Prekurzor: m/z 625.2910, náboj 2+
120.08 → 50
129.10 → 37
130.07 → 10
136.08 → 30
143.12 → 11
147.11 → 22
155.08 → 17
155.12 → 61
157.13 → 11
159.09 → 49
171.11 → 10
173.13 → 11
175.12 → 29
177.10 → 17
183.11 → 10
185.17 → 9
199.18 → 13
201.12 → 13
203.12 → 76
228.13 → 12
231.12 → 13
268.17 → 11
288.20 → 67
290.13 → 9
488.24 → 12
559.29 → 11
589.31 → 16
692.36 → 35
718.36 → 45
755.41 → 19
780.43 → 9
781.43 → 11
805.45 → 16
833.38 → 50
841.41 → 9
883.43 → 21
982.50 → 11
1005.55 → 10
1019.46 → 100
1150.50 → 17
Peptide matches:
- VMWDEWDLR (confidence 99%)
PTMs: none | Elemental formula: C57H80N14O16S | Precursor mass error: +6.2 ppm | Intensity explained: 47% | Bonds covered: 7 of 8 | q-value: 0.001 | Order not fixed by the main ion series: W6-D7
Annotated peaks: immonium W at 159.09; y1 at 175.12; a2 at 203.12; b2 at 231.12; y2 at 288.20; y4 at 589.31; y5 at 718.36; y6 at 833.38; y7 at 1019.46; y8 at 1150.50

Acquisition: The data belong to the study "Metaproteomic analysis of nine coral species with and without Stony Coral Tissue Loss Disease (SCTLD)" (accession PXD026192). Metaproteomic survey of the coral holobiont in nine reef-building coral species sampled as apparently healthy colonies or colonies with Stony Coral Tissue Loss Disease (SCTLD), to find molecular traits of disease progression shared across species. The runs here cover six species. Sample conditions: organism: Diploria labyrinthiformis; material: coral nubbin (tissue with skeleton). The sample was digested using trypsin. MS/MS acquired on Orbitrap Fusion Lumos.